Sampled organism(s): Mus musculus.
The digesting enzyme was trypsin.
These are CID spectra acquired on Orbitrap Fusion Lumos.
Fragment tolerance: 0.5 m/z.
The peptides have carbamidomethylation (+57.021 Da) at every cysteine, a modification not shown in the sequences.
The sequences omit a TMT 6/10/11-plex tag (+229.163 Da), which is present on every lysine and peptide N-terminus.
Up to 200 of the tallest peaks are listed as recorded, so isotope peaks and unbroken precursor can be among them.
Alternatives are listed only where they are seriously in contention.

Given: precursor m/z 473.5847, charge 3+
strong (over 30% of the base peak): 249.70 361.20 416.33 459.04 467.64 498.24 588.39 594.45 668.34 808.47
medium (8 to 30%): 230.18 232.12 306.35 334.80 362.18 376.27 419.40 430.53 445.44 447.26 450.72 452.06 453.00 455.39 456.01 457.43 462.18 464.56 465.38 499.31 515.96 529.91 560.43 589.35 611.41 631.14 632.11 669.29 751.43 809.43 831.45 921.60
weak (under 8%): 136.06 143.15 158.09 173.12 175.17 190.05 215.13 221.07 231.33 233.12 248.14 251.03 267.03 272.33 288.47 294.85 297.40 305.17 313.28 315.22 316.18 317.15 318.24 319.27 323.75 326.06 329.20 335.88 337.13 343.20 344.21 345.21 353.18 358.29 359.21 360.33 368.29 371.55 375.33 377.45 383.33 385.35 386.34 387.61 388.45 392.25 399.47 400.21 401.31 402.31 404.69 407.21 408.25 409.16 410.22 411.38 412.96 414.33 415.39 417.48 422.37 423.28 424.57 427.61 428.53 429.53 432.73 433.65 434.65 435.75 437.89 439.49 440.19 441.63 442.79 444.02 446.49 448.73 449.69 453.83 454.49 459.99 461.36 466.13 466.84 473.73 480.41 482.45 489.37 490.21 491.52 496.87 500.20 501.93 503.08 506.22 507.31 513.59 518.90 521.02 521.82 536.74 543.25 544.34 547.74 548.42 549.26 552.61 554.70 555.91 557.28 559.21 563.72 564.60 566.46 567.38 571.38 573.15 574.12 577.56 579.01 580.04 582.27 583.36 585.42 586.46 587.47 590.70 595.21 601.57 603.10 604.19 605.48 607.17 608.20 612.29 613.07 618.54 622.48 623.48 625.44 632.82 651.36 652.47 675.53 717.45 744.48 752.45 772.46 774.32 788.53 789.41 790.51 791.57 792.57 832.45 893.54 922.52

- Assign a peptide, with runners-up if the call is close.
  MNLYGLHEGR (99%)

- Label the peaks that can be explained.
  136.06 Y immonium | 175.17 y1 | 232.12 y2 | 249.70 y4^2+ | 306.35 y5^2+ | 334.80 y6^2+ | 361.20 y3 or b1 | 416.33 y7^2+ | 447.26 a2 | 467.64 prec-H2O^3+ | 498.24 y4 | 499.31 y4 iso1 | 529.91 y9^2+ or b7^2+ | 560.43 a3 | 588.39 b3 | 589.35 b3 iso1 | 594.45 b8^2+ | 611.41 y5 | 612.29 y5 iso1 | 668.34 y6 | 669.29 y6 iso1 | 751.43 b4 | 752.45 b4 iso1 | 808.47 b5 | 809.43 b5 iso1 | 831.45 y7 | 832.45 y7 iso1 | 921.60 b6 | 922.52 b6 iso1

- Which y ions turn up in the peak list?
  y1, y2, y4, y5, y6 and y7.